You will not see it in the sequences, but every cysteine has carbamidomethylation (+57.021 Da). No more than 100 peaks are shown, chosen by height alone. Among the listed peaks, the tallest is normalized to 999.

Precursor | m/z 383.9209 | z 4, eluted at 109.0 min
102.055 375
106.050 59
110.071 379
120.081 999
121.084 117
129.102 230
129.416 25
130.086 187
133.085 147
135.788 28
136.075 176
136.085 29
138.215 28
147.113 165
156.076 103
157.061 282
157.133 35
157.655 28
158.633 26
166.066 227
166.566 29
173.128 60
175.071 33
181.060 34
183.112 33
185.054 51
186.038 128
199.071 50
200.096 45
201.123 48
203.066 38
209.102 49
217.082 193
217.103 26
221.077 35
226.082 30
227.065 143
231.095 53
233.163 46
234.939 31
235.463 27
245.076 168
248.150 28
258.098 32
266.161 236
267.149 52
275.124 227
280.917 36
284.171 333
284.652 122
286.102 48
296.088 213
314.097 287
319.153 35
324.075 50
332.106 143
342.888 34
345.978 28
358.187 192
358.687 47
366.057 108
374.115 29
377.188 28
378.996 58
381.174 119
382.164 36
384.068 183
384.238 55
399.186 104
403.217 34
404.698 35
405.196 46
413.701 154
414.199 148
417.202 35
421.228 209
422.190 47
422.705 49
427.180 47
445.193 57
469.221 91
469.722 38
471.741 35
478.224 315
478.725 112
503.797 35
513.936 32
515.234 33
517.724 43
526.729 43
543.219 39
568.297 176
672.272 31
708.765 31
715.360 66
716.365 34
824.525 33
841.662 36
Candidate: EDSLDEEFFHHK
Assignment confidence: 0.99
Lower-ranked matches: none
Formula: C68H93N17O24 | Calculated mass: 1531.6579 Da | Error: -2.2 ppm | Explained intensity: 63% | Backbone bonds with an ion: 9 of 11 | Measured neutral mass: 1531.654 Da | Order not shown by the fragments: E1-D2, D5-E6
Fragment matches: immonium F 120.081; immonium H 110.071; a1+ 102.055; y2+ 284.171; y7-H2O++ 478.224; b3-H2O+ 314.097; y2-H2O+ 266.161; y1-H2O+ 129.102; internal-HH 275.124; y3+ 421.228; a2+ 217.082; y5++ 358.187; y1-NH3+ 130.086; y4+ 568.297; b2+ 245.076; y1+ 147.113; y6-H2O++ 413.701; y6-H2O++ isotope 414.199; b3+ 332.106; b2-H2O+ 227.065; y4++ 284.652; immonium F isotope 121.084; y7-H2O++ isotope 478.725; y5+ 715.360; internal-SL-CO 173.128; b4+ 445.193; internal-DS-H2O 185.054; y6++ 422.705; internal-SL 201.123; y5++ isotope 358.687; internal-FHH 422.190; b4-H2O+ 427.180; internal-DS 203.066; y3-H2O+ 403.217; y5+ isotope 716.365; internal-DS-CO 175.071; internal-SL-H2O 183.112

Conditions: Origin (species): Homo sapiens. Conditions of this sample: material: colorectal tissue, microdissected cells (FFPE); clinical group: normal mucosa. Enzymatic digestion was performed using trypsin. MS2 fragmentation method: HCD.